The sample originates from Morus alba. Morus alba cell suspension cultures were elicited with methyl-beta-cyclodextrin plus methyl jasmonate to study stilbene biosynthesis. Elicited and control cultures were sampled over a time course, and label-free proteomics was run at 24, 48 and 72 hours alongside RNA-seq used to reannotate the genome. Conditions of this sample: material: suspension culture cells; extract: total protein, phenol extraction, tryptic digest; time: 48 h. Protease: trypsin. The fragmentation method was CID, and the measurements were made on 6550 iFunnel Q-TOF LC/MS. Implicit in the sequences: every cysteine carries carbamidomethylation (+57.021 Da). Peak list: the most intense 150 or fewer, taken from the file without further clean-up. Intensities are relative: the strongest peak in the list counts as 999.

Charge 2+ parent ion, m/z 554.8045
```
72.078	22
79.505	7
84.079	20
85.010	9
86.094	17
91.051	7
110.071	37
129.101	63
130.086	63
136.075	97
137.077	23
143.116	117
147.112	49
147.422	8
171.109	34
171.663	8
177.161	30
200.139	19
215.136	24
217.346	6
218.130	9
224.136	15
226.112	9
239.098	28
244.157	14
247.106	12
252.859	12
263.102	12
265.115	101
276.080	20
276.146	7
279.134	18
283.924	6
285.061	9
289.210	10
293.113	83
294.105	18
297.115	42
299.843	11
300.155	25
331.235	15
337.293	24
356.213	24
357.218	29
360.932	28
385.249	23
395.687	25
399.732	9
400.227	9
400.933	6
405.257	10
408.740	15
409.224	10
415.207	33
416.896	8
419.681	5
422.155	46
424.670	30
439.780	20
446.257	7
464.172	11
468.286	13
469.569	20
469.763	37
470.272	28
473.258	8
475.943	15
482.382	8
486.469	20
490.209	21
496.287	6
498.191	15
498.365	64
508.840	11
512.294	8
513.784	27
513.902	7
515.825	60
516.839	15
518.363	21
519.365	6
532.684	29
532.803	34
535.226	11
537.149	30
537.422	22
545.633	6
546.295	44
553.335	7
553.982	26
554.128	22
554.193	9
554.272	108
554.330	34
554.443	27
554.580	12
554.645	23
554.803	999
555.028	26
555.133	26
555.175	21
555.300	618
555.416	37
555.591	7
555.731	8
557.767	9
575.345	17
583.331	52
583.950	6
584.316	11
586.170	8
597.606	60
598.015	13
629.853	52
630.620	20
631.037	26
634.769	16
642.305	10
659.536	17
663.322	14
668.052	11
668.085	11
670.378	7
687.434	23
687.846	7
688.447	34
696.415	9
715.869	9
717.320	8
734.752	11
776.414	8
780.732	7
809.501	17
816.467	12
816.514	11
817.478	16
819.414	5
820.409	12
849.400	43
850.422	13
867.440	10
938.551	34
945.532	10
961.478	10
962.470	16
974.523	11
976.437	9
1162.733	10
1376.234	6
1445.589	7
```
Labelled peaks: 147.112: y1+ +K, 331.235: y3+ +AI, 446.257: y4+ +D, 687.434: y6+ +IK, 816.467: y7+ +E, 408.740: y7++, 945.532: y8+ +E, 473.258: y8++, 293.113: b2+ +YE, 422.155: b3+ +E, 663.322: b5+ +IK, 849.400: b7+ +DA, 962.470: b8+ +I, 129.101: y1-H2O+, 130.086: y1-NH3+, 399.732: y7-H2O++, 400.227: y7-NH3++, 265.115: a2+, 546.295: parent-NH3++, 300.155: internal-DAI, 86.094: imm. L/I, 136.075: imm. Y, 137.077: imm. Y M+1
Possible identities:
1. YEEIKDAIK: 90%
Mods: none; Elemental formula: C50H81N11O17; Monoisotopic mass: 1107.5812 Da; Precursor neutral mass: 1107.594 Da